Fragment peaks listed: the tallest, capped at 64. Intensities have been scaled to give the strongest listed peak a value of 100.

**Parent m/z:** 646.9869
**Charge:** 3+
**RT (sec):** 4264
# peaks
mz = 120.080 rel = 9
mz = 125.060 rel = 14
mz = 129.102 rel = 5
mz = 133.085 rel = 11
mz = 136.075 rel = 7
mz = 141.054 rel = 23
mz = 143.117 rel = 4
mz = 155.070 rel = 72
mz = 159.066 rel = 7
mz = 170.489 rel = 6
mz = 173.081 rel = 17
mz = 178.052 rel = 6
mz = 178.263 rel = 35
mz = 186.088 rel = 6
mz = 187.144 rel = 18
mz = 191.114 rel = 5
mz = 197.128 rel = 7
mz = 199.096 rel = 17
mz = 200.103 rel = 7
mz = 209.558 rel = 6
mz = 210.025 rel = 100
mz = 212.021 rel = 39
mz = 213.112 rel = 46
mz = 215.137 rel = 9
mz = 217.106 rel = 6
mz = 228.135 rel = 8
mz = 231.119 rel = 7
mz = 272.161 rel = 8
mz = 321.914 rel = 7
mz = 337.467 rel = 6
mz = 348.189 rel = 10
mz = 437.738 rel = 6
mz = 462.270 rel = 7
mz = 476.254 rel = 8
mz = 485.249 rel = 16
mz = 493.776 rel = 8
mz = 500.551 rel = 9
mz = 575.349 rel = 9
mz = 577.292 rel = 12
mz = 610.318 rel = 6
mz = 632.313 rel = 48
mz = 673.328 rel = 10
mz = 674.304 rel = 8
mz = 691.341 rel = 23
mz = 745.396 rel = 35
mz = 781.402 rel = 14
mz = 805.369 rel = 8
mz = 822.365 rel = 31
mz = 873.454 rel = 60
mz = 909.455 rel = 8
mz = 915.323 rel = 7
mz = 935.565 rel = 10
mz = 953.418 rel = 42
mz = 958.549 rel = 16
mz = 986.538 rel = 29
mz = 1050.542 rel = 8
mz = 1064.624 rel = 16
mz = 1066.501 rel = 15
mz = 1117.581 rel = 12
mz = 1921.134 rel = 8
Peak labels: 348.189 -> y3+ +NSK; 476.254 -> y4+ +Q; 577.292 -> y5+ +T; 691.341 -> y6+ +N; 822.365 -> y7+ +M; 953.418 -> y8+ +M; 1066.501 -> y9+ +L; 485.249 -> b4+; 632.313 -> b5+ +F; 745.396 -> b6+ +L; 873.454 -> b7+ +Q; 986.538 -> b8+ +L; 493.776 -> b8++; 1117.581 -> b9+ +M; 129.102 -> y1-H2O+; 673.328 -> y6-H2O+; 674.304 -> y6-NH3+; 958.549 -> a8+; 120.080 -> immonium F
Suggested sequence: NRVDFLQLMMNTQNSK - 99%
PTMs: none
Formula: C81H135N25O26S2
Monoisotopic mass: 1937.9452 Da
Error: -3.2 ppm
Intensity explained: 39%
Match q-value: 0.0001
Observed mass: 1937.939 Da
Stretches of unproven order: N1-D4, N14-K16

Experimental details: The sample derives from Mus musculus. Sample details: material: liver; time: adult; extract: 80S ribosome (monosome) proteins. The protease used was trypsin. The fragmentation method was HCD, and the measurements were made on Orbitrap Fusion Lumos.